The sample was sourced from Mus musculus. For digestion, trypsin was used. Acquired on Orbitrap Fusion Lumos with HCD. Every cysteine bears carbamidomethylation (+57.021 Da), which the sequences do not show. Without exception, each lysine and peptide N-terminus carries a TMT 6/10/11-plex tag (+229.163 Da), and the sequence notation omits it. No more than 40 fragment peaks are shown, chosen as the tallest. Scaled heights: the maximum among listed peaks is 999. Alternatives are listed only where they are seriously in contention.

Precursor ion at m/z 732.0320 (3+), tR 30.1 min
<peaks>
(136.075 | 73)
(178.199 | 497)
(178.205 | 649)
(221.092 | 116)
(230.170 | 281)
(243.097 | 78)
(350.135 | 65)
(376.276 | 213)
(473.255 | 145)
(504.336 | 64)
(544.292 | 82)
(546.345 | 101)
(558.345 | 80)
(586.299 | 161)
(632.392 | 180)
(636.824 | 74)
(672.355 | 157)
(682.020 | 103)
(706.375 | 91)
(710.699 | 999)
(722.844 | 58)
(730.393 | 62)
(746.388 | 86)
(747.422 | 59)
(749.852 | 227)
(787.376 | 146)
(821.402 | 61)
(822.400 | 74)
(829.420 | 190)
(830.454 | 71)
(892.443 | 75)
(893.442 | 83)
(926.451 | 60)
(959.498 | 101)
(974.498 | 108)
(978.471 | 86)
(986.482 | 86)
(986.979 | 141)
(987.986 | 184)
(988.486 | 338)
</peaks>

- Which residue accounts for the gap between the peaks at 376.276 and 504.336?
  Taking the difference yields 128.060, in agreement with glutamine (Q), residue mass 128.059.

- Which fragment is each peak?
  - 230.170: tag ion
- 376.276: y1
- 473.255: b2
- 504.336: y2
- 544.292: b3
- 586.299: b8++
- 632.392: y3
- 672.355: b4
- 710.699: precursor-CH4SO+++
- 730.393: y4-NH3
- 747.422: y4
- 787.376: b5
- 830.454: y5-CH4SO
- 926.451: b6-NH3
- 959.498: y6-CH4SO

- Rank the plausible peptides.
  1. QDAQDRLDEM(+15.99)DQQK	very high, 99%

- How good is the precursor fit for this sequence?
  The calculated m/z is 732.0319, so the error is +0.2 ppm.

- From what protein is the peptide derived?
  Epidermal growth factor receptor substrate 15-like 1 (Eps15l1, Q60902), residues 441 to 454.

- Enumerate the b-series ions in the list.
  b2, b3, b4, b5 and b8.